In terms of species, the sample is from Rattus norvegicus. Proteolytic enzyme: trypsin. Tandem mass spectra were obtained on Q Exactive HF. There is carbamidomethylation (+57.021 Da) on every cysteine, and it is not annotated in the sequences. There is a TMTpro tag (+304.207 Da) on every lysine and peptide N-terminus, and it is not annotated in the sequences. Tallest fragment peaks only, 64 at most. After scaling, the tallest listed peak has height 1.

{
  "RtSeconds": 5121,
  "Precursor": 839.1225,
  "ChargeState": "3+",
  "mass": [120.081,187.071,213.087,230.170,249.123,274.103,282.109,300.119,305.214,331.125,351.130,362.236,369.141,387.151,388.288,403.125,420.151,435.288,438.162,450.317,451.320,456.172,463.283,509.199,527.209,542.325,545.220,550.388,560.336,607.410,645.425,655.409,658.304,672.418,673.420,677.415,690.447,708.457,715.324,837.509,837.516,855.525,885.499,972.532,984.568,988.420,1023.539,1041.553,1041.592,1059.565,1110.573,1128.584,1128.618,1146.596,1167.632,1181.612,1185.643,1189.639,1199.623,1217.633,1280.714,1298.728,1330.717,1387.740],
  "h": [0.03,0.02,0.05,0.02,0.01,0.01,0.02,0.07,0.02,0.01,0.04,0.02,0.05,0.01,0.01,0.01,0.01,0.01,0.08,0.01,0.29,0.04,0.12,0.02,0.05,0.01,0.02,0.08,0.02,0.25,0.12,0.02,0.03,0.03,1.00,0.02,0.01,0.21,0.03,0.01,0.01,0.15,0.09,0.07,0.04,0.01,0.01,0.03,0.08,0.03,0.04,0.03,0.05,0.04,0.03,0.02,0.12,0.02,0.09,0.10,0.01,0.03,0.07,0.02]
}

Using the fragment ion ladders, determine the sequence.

Converting the precursor at m/z 839.1225 (3+) to neutral mass gives 2514.346 Da.

y series, C-terminal end first, starting from the mass of water plus a proton (19.018):
y1 451.320: +432.302 = K(+304.21)
y2 550.388: +99.068 = V
y3 607.410: +57.022 = G
y4 708.457: +101.047 = T
y5 855.525: +147.068 = F
y6 984.568: +129.043 = E
y7 1041.592: +57.024 = G
y8 1128.618: +87.026 = S
y9 1185.643: +57.025 = G
y10 1298.728: +113.085 = L/I
Last y ion to MH+: 1216.62 = a gap that this step does not resolve

Stepping through the b ions from the N-terminus, beginning from a proton (1.007):
b1 362.236: +361.229 = G with the terminal +304.21
b2 463.283: +101.047 = T
b3 560.336: +97.053 = P
b4 673.420: +113.084 = L/I
b6 885.499: +212.079 = a gap consistent with D + P
b7 972.532: +87.033 = S
b8 1059.565: +87.033 = S
b9 1146.596: +87.031 = S
b10 1217.633: +71.037 = A
b11 1330.717: +113.084 = L/I
b12 1387.740: +57.023 = G

What the steps support is GTPL[gap 212.079]SSSALGSGEFTGVK; they leave the rest open. Leu and Ile weigh the same, so both are written L.

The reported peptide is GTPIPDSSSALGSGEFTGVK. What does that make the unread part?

PD weighs 212.080, for the gap of 212.079.
Whole peptide: calculated 2514.346 Da, measured 2514.346.

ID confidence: 0.99
Fragment matches:
b_4 673.42
y_1 451.32
y_3 607.41
y_4 708.46
y_5 855.53
y_9 1185.64
a_4 645.43
b_2 463.28
b_10 1217.63
b_10-H2O 1199.62
b_6 885.50
y_7 1041.59
y_2 550.39
int(PDS) 300.12
b_7 972.53
b_11 1330.72
int(PD) 213.09
y_8 1128.62
b_9 1146.60
y_6 984.57
b_8 1059.57
y_10 1298.73
imm F 120.08
y_9-H2O 1167.63
b_8-H2O 1041.55
b_9-H2O 1128.58
int(PDS-H2O) 282.11
b_12 1387.74
b_3 560.34
b_1 362.24
intact tag 305.21
b_4-H2O 655.41
a_10 1189.64
int(PDSSSA) 545.22
int(GE) 187.07
int(FT) 249.12
int(PDSS) 387.15
y_5-H2O 837.52
int(GSGE) 331.13
a_2 435.29
y_4-H2O 690.45
int(SGE) 274.10
b_3-H2O 542.33
y_10-H2O 1280.71